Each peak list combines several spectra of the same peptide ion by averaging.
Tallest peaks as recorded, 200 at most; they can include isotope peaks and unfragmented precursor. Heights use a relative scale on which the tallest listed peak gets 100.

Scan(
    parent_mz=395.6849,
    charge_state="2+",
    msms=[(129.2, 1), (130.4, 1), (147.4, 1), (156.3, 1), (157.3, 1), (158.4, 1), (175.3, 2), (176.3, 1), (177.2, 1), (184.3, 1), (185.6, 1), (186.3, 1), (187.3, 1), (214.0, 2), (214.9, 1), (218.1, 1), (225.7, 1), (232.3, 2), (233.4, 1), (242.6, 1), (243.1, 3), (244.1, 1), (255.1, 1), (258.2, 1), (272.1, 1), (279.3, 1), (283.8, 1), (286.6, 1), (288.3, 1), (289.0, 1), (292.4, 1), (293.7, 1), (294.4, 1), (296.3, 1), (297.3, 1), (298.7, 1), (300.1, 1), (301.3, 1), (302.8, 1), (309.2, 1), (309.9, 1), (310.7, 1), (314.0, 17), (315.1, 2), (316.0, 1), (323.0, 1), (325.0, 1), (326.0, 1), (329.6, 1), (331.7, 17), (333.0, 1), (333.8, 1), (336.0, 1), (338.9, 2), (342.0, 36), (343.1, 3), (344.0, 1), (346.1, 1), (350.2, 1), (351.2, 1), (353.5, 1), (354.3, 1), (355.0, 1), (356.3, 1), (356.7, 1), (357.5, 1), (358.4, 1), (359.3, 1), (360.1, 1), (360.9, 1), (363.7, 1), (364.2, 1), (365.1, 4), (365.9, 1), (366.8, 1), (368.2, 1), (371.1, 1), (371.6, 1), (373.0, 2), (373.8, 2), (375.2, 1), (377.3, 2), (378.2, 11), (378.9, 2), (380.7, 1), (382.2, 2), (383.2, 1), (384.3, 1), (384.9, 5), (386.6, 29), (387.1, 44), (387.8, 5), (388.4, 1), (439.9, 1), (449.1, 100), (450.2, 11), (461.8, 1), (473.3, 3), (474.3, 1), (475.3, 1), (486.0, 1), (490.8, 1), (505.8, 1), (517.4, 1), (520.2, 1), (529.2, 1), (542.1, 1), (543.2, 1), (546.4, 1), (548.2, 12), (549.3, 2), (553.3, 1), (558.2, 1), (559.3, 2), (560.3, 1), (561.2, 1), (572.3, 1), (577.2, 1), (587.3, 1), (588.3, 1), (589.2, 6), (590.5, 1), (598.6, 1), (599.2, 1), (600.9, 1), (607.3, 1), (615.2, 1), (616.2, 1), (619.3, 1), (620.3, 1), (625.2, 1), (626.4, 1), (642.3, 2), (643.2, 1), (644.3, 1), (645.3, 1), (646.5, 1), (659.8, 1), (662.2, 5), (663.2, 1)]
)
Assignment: GANVGC[+57.0215]GR (prob. 0.99)
Formula: C29H51N13O11S | Intensity explained: 66% | Protein match: Large ribosomal subunit protein bL27 (rpmA, P0A7L8) | Residues: 48-55 | Residues the ladder does not order: G1-A2, G5-C6
Fragment ions: 175.3 y1, 214.0 y2-H2O, 232.3 y2, 243.1 b3, 314.0 a4, 331.7 y6^2, 342.0 b4, 382.2 b5-NH3, 383.2 b5-NH3 M+1, 387.1 precursor-H2O^2, 449.1 y4, 450.2 y4 M+1, 548.2 y5, 549.3 y5 M+1, 662.2 y6, 663.2 y6 M+1

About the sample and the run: organism=Escherichia coli. Fragmentation = CID. MS2 resolution: low (0.5 m/z tolerance).